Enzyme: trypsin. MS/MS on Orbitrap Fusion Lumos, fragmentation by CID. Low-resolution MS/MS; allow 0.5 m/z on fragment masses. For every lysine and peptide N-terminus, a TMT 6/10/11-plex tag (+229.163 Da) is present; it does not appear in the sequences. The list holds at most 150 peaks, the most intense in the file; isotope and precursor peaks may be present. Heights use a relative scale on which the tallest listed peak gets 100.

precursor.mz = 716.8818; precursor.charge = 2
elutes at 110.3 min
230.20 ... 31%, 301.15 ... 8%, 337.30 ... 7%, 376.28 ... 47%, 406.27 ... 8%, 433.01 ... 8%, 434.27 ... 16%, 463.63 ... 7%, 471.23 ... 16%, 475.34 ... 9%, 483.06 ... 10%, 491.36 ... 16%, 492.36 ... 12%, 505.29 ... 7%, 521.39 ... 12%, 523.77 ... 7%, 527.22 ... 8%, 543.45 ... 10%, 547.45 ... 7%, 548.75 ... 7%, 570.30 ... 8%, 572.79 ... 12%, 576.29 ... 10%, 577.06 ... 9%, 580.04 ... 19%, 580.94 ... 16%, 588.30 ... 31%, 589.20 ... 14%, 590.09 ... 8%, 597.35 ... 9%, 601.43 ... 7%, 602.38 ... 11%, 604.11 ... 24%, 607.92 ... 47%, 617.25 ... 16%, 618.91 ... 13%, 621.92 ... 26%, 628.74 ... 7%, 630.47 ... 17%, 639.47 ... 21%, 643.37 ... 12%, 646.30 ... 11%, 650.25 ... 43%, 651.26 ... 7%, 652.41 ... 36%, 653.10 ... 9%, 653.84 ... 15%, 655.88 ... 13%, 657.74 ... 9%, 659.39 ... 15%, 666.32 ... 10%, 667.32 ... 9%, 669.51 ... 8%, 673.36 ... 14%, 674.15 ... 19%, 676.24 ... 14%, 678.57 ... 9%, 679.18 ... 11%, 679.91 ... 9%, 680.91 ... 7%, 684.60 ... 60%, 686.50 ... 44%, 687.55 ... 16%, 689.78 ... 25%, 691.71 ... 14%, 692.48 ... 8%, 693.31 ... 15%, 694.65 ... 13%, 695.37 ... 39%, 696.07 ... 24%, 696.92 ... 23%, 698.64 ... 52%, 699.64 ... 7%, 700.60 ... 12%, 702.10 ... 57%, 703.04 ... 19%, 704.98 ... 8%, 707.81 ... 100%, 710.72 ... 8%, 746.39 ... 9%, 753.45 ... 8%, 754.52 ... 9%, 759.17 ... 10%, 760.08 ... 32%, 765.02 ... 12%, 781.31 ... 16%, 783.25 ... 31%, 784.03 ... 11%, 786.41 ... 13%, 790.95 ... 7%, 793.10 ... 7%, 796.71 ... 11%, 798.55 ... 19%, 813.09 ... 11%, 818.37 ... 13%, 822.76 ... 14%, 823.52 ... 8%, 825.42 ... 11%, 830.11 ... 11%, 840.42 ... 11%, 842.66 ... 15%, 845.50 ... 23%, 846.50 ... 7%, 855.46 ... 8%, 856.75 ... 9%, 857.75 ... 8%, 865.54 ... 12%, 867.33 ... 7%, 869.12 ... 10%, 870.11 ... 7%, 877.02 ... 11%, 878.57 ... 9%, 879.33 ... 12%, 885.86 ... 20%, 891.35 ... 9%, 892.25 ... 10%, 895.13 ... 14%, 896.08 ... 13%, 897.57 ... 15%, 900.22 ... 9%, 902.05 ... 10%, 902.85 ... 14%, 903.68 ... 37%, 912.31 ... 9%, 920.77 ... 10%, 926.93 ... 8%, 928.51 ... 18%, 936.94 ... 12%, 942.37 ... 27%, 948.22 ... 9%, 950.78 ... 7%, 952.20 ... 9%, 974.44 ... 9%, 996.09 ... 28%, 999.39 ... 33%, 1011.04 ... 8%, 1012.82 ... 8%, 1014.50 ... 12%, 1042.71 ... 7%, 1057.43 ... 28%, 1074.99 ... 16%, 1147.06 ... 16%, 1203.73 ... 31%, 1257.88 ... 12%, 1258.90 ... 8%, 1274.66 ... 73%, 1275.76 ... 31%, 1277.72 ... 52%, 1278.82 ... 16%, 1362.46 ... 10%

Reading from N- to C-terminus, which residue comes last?
K (lysine).

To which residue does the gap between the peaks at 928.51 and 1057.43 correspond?
It works out to 128.92, which fits glutamate (E) (residue mass 129.04).

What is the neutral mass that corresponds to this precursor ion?
The neutral mass is 1431.749 Da, from (m/z − 1.00728) × 2.

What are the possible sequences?
GFSEMFEK 0.98

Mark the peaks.
y(1) 376.28, a(2) 406.27, b(2) 434.27, y(2) 505.29, b(3) 521.39, b(4) 650.25, b(4) 13C 651.26, y(3) 652.41, p-H2O++ 707.81, b(5) 781.31, y(4) 783.25, y(5) 912.31, b(6) 928.51, y(6) 999.39, b(7) 1057.43

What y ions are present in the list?
y1, y2, y3, y4, y5 and y6.

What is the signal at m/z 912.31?
m/z 912.31 = y(5); the last 5 residues (EMFEK), charge 1+.